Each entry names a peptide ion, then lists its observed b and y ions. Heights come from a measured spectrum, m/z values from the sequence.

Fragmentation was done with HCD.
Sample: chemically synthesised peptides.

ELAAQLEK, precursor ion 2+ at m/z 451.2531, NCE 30
147.113; 669 "y1"
243.134; 160 "b2"
276.155; 190 "y2"
330.190; 100 "y6 2+"
389.239; 340 "y3"
513.267; 60 "b5"
517.298; 260 "y4"
588.335; 609 "y5"
659.372; 999 "y6"
772.456; 110 "y7"

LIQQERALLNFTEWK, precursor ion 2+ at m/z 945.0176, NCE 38
147.113; 470 "y1"
227.175; 160 "b2"
333.192; 999 "y2"
355.234; 90 "b3"
420.240; 120 "b7 2+"
462.235; 110 "y3"
476.782; 60 "b8 2+"
533.324; 60 "b9 2+"
563.282; 160 "y4"
590.346; 60 "b10 2+"
612.335; 40 "b5"
663.880; 50 "b11 2+"
710.351; 100 "y5"
714.404; 30 "b12 2+"
768.436; 150 "b6"
824.394; 60 "y6"
839.473; 280 "b7"
937.478; 40 "y7"
952.557; 350 "b8"
1065.641; 340 "b9"
1179.684; 559 "b10"
1326.753; 110 "b11"
1406.743; 60 "y11"
1427.801; 120 "b12"
1534.801; 70 "y12"
1556.843; 549 "b13"
1662.860; 70 "y13"
1742.922; 40 "b14"

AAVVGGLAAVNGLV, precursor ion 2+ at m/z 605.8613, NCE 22
118.086; 260 "y1"
143.081; 40 "b2"
231.170; 90 "y2"
242.150; 360 "b3"
288.192; 40 "y3"
341.218; 250 "b4"
398.240; 100 "b5"
402.235; 100 "y4"
455.261; 110 "b6"
501.303; 80 "y5"
568.345; 200 "b7"
572.340; 120 "y6"
639.382; 190 "b8"
643.377; 110 "y7"
710.420; 210 "b9"
809.488; 210 "b10"
813.483; 60 "y9"
870.504; 140 "y10"
923.531; 100 "b11"
969.573; 80 "y11"
980.552; 999 "b12"
1093.636; 170 "b13"

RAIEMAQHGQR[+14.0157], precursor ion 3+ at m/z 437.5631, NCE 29
189.135; 140 "y1"
228.146; 20 "b2"
256.140; 589 "y4 2+"
301.160; 20 "b5 2+"
317.193; 80 "y2"
336.679; 70 "b6 2+"
341.230; 90 "b3"
355.688; 70 "y6 2+"
374.215; 959 "y3"
421.208; 110 "y7 2+"
469.237; 70 "b8 2+"
470.272; 649 "b4"
497.748; 20 "b9 2+"
511.274; 999 "y4"
542.272; 20 "y9 2+"
561.777; 20 "b10 2+"
577.790; 20 "y10 2+"
601.313; 659 "b5"
639.332; 240 "y5"
672.350; 589 "b6"
710.369; 130 "y6"
800.408; 639 "b7"
970.452; 20 "y8"

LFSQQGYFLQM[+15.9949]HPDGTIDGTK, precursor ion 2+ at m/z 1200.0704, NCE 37
147.113; 215 "y1"
248.160; 101 "y2"
261.160; 544 "b2"
305.182; 658 "y3"
348.192; 126 "b3"
420.209; 367 "y4"
476.250; 51 "b4"
520.754; 38 "y10 2+"
533.293; 152 "y5"
604.309; 51 "b5"
634.341; 51 "y6"
661.330; 63 "b6"
691.362; 455 "y7"
788.377; 63 "y14 2+"
806.389; 202 "y8"
903.442; 999 "y9"
971.462; 51 "b8"
1040.501; 152 "y10"

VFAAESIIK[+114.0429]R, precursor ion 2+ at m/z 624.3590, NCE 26
175.119; 160 "y1"
247.144; 579 "b2"
318.181; 440 "b3"
389.218; 150 "b4"
417.257; 200 "y2"
465.772; 40 "y7 2+"
501.291; 300 "y8 2+"
518.261; 150 "b5"
530.341; 380 "y3"
574.825; 250 "y9 2+"
605.293; 50 "b6"
643.425; 210 "y4"
730.457; 719 "y5"
859.500; 629 "y6"
930.537; 669 "y7"
1001.574; 999 "y8"
1073.599; 60 "b9"
1148.642; 40 "y9"

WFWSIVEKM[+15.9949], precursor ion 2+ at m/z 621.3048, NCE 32
166.053; 839 "y1"
294.148; 999 "y2"
334.155; 909 "b2"
423.191; 729 "y3"
522.259; 939 "y4"
635.343; 410 "y5"
722.375; 959 "y6"
908.455; 969 "y7"
1055.523; 390 "y8"

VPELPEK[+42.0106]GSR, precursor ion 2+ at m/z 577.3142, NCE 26
197.128; 70 "b2"
319.172; 20 "y3"
326.171; 120 "b3"
358.190; 60 "y6 2+"
414.732; 40 "y7 2+"
439.255; 120 "b4"
489.278; 20 "y4"
527.780; 999 "y9 2+"
618.321; 20 "y5"
715.373; 559 "y6"
828.457; 140 "y7"
957.500; 170 "y8"
1054.553; 50 "y9"

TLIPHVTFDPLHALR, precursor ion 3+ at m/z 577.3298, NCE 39
175.119; 260 "y1"
215.139; 709 "b2"
248.653; 400 "y4 2+"
288.203; 70 "y2"
305.195; 60 "y5 2+"
328.223; 20 "b3"
353.722; 280 "y6 2+"
359.240; 350 "y3"
411.235; 50 "y7 2+"
484.769; 30 "y8 2+"
496.299; 609 "y4"
535.293; 50 "y9 2+"
562.335; 20 "b5"
584.827; 40 "y10 2+"
609.383; 140 "y5"
653.357; 70 "y11 2+"
661.403; 20 "b6"
701.883; 20 "y12 2+"
706.436; 999 "y6"
821.463; 80 "y7"
968.531; 80 "y8"
1024.546; 20 "b9"
1069.579; 270 "y9"
1168.647; 170 "y10"
1305.706; 20 "y11"

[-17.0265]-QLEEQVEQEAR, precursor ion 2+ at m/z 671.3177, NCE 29
175.119; 140 "y1"
225.123; 140 "b2"
246.156; 200 "y2"
354.166; 270 "b3"
375.199; 210 "y3"
430.217; 30 "y7 2+"
483.209; 250 "b4"
494.738; 20 "y8 2+"
503.257; 350 "y4"
611.267; 180 "b5"
632.300; 999 "y5"
710.336; 140 "b6"
731.368; 649 "y6"
839.378; 10 "b7"
859.427; 300 "y7"
988.469; 120 "y8"
1096.479; 20 "b9"

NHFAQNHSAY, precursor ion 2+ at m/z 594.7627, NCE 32
182.081; 120 "y1"
252.109; 999 "b2"
253.118; 80 "y2"
296.130; 20 "y5 2+"
340.150; 20 "y3"
399.178; 240 "b3"
425.191; 210 "b7 2+"
468.707; 280 "b8 2+"
469.212; 80 "y8 2+"
470.215; 70 "b4"
477.209; 110 "y4"
504.226; 100 "b9 2+"
537.741; 160 "y9 2+"
591.252; 110 "y5"
598.273; 180 "b5"
712.316; 200 "b6"
719.311; 30 "y6"
790.348; 190 "y7"
849.375; 40 "b7"
937.416; 320 "y8"

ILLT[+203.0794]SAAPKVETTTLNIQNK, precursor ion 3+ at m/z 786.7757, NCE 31
147.113; 80 "y1"
227.175; 999 "b2"
261.156; 410 "y2"
340.259; 180 "b3"
389.214; 320 "y3"
502.298; 190 "y4"
616.341; 320 "y5"
729.425; 60 "y6"
743.417; 599 "y13 2+"
778.936; 290 "y14 2+"
814.454; 230 "y15 2+"
830.473; 170 "y7"
857.970; 539 "y16 2+"
931.521; 60 "y8"
1066.576; 100 "y18 2+"
1161.611; 180 "y10"
1260.679; 70 "y11"
1485.827; 719 "y13"
1556.864; 160 "y14"

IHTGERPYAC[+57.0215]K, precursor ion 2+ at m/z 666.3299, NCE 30
147.113; 57 "y1"
251.150; 771 "b2"
307.143; 114 "y2"
352.198; 143 "b3"
541.258; 57 "y9 2+"
593.277; 171 "b10 2+"
609.788; 714 "y10 2+"
638.297; 86 "y5"
794.398; 57 "y6"
980.462; 285 "y8"
1025.516; 86 "b9"
1081.510; 999 "y9"